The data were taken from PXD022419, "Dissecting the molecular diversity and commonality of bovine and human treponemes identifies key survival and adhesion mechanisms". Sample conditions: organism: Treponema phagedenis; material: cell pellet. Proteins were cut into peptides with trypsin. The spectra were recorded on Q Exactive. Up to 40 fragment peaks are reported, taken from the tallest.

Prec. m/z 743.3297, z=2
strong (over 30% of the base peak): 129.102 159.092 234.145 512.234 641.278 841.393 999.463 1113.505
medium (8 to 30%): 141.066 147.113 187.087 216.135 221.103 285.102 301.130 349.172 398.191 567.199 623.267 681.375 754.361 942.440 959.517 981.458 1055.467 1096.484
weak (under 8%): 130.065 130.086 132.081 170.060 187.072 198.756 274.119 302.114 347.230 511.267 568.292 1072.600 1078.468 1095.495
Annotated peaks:
  147.113 y1
  234.145 y2
  349.172 y3
  512.234 y4
  641.278 y5
  754.361 y6
  841.393 y7
  942.440 y8
  999.463 y9
  1113.505 y10
  187.072 b2
  129.102 y1-H2O
  130.086 y1-NH3
  216.135 y2-H2O
  623.267 y5-H2O
  981.458 y9-H2O
  1095.495 y10-H2O
  1096.484 y10-NH3
  274.119 internal DW-CO
  301.130 internal WN
  302.114 internal DW
  159.092 immonium W
Putative peptide: ADWNGTSIEYDSK
Chance of being right: 99%
PTMs: none
Matched intensity: 73%
Cleavages seen: 11 of 12
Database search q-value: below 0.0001
Protein: Restriction endonuclease type IV Mrr domain-containing protein (TPHV1_130022, A0A0B7GQX1)
Location: 141-153
Residues the ladder does not order: A1-D2
Likely interfering peptide: M[Oxidation]HILGIMNQTISKPNADISK (3+), giving b2 285.102, y3 347.230, b4 511.267, b5 568.292, b6 681.375, y9 959.517, y10 1072.600